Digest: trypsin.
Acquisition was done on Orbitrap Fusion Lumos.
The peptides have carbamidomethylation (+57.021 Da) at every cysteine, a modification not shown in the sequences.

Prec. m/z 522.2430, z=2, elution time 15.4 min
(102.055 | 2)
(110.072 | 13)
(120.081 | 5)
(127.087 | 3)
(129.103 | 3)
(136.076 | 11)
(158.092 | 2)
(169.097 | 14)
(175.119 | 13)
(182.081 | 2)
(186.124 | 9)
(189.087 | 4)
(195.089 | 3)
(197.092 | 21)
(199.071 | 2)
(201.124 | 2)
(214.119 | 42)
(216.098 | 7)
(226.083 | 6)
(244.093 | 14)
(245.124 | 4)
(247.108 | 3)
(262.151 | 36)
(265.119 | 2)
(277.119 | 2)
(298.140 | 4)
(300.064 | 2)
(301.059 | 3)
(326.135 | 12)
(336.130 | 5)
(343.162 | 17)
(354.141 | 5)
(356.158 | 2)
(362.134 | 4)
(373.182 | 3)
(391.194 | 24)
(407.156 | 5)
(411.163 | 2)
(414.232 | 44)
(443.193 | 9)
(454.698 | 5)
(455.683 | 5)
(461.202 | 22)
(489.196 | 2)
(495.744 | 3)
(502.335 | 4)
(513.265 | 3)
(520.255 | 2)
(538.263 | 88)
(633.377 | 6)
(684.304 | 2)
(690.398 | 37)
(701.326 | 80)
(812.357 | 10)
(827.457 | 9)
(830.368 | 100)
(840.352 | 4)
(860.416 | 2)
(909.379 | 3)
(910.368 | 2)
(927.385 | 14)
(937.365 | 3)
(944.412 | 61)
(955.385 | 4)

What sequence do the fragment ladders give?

The precursor is at m/z 522.2430, its charge is 2+, and its neutral mass is 1042.471 Da.

Stepping through the y ions from the C-terminus, beginning from water plus a proton (19.018):
y1 175.119: +156.101 = R
y2 262.151: +87.032 = S
y3 391.194: +129.043 = E
y4 538.263: +147.069 = F
y5 701.326: +163.063 = Y
y6 830.368: +129.042 = E
y7 944.412: +114.044 = N
Interval from the last y ion to the full peptide (MH+): 99.07 = V

b ions read from the N-terminal end; the starting point is a proton (1.007):
b2 214.119: +213.112 = a gap consistent with G + R, or N + V
b3 343.162: +129.043 = E

VNEYFESR matches; calculated mass 1042.472 Da.

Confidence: 0.99
Fragment annotation: y6 at 830.368; y4 at 538.263; y5 at 701.326; y7 at 944.412; b2 at 214.119; y2 at 262.151; y3 at 391.194; b2-NH3 at 197.092; b3 at 343.162; int. NE at 244.093; y7-NH3 at 927.385; y1 at 175.119; b3-NH3 at 326.135; Y immonium at 136.076; y6-H2O at 812.357; a2 at 186.124; int. NE-CO at 216.098; int. NE-H2O at 226.083; int. NEY at 407.156; F immonium at 120.081; y2-NH3 at 245.124; y3-H2O at 373.182; int. FE at 277.119; E immonium at 102.055; y1-NH3 at 158.092; y4-H2O at 520.255; b4-NH3 at 489.196; y5-NH3 at 684.304